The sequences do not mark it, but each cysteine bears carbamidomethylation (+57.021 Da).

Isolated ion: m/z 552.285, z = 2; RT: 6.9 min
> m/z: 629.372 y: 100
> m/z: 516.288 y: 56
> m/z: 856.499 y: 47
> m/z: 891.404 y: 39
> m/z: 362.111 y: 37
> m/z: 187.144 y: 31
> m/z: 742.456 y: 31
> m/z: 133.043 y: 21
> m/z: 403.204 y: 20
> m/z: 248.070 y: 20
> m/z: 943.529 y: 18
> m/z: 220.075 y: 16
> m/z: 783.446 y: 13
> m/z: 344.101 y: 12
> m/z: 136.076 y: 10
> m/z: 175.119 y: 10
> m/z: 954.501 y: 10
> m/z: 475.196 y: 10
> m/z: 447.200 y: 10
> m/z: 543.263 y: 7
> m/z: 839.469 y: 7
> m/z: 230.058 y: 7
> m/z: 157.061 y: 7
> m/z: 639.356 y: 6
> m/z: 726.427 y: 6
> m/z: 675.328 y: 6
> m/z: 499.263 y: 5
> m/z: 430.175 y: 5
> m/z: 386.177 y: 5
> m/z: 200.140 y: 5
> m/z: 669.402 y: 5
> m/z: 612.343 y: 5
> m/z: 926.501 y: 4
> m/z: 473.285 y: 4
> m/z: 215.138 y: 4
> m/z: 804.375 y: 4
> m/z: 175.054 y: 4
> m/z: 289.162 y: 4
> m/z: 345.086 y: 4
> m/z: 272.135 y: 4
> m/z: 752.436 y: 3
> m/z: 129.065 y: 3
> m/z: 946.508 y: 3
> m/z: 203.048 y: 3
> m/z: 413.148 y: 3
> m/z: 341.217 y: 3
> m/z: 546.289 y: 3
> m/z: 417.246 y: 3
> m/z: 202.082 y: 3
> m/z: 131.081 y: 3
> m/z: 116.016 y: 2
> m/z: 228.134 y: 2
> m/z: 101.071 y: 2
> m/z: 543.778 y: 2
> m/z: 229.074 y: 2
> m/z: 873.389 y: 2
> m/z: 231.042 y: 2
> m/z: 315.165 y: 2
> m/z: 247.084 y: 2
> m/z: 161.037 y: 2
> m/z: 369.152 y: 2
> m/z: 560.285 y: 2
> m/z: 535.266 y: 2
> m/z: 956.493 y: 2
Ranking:
- CSNILLNNR, 99%
Mods: only the fixed ones
Formula: C44H78N16O15S
Bonds covered: 8 of 8
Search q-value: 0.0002
Precursor neutral mass: 1102.555 Da
What each peak is: a1 at 133.043, y1 at 175.119, internal NI-CO at 200.140, internal SN at 202.082, a2 at 220.075, internal NI at 228.134, b2-H2O at 230.058, b2 at 248.070, y2-NH3 at 272.135, y2 at 289.162, internal SNI at 315.165, internal NIL at 341.217, b3-H2O at 344.101, b3-NH3 at 345.086, b3 at 362.111, y3-NH3 at 386.177, y3 at 403.204, a4 at 447.200, b4 at 475.196, y4-NH3 at 499.263, y4 at 516.288, y5-NH3 at 612.343, y5 at 629.372, y6 at 742.456, y7-NH3 at 839.469, y7 at 856.499, y8-NH3 at 926.501, y8 at 943.529

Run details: Sample details: material: cells. Proteins were digested with trypsin. Spectra from Orbitrap Fusion Lumos.